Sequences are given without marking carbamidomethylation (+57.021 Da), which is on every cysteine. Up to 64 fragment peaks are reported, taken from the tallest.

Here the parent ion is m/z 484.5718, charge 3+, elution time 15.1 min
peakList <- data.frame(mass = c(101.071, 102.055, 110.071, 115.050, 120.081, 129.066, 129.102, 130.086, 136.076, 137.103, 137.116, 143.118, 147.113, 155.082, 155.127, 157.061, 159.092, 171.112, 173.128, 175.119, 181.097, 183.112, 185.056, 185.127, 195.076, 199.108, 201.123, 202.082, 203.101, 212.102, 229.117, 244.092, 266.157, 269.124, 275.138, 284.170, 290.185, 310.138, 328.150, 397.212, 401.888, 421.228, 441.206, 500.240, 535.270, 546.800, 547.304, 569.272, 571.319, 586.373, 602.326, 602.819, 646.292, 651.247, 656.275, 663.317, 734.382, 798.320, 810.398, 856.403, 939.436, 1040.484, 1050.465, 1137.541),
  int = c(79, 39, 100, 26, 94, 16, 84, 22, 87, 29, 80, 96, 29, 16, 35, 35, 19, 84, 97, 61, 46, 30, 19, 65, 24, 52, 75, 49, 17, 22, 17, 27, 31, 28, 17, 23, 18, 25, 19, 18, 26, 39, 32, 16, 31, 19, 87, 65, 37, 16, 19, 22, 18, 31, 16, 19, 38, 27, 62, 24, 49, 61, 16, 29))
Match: ISNPTEFQNHEK[Label:13C(6)15N(2)]
Chance of being right: 0.99
Competing matches: -
Formula: C56[13C]6H94N16[15N]2O22
Error: +0.3 ppm
Backbone bonds with an ion: 9 of 11
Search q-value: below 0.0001
From protein: Nucleolar and spindle-associated protein 1 (NUSAP1, Q9BXS6)
Position in protein: 110-121
Protein's organism: Homo sapiens
Neutral mass: 1450.694 Da
Order taken from the database: I1-S2, F7-Q8
Matched peaks: 155.127 = y1 | 284.170 = y2 | 421.228 = y3 | 535.270 = y4 | 810.398 = y6 | 939.436 = y7 | 1040.484 = y8 | 1137.541 = y9 | 569.272 = y9++ | 201.123 = b2 | 137.116 = y1-H2O | 266.157 = y2-H2O | 183.112 = b2-H2O | 173.128 = a2 | 310.138 = int(PTE-H2O) | 328.150 = int(PTE) | 101.071 = imm. Q | 102.055 = imm. E | 110.071 = imm. H | 120.081 = imm. F

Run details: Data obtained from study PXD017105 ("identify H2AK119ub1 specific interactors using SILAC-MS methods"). Species sampled: Homo sapiens. Sample details: strain: HEK293T; material: nuclear extract pull-down; extract: mononucleosome pull-down, in-gel digest; bait: H2AK119ub1 mononucleosome and unmodified H2A mononucleosome mixed. The peptides result from digestion with trypsin. Acquired on Q Exactive with HCD.